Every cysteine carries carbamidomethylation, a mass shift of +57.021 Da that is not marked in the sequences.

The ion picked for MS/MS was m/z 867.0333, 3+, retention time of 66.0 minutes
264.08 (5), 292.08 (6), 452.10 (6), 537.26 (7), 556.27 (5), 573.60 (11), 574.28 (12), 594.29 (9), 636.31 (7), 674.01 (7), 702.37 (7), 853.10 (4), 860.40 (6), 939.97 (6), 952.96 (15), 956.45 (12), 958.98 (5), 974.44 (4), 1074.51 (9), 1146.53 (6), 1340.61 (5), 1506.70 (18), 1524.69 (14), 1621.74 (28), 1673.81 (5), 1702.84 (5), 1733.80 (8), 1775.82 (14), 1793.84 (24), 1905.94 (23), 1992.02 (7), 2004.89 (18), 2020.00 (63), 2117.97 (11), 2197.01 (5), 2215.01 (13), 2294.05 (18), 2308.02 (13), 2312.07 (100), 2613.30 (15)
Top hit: CMCSFLYEGLACQNYKPDNTK - 0.60
Neutral mass: 2598.078 Da
Ion assignments:
| m/z | ion |
|---|---|
| 574.28 | y5 |
| 702.37 | y6 |
| 1074.51 | y18 2+ |
| 2308.02 | y19 |
| 292.08 | b2 |
| 452.10 | b3 |
| 556.27 | y5-H2O |
| 264.08 | a2 |

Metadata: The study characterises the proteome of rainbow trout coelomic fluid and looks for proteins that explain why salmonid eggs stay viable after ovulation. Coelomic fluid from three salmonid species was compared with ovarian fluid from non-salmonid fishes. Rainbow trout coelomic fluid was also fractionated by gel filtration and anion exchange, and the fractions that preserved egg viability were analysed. Proteolytic enzyme: trypsin. Recorded on timsTOF Pro.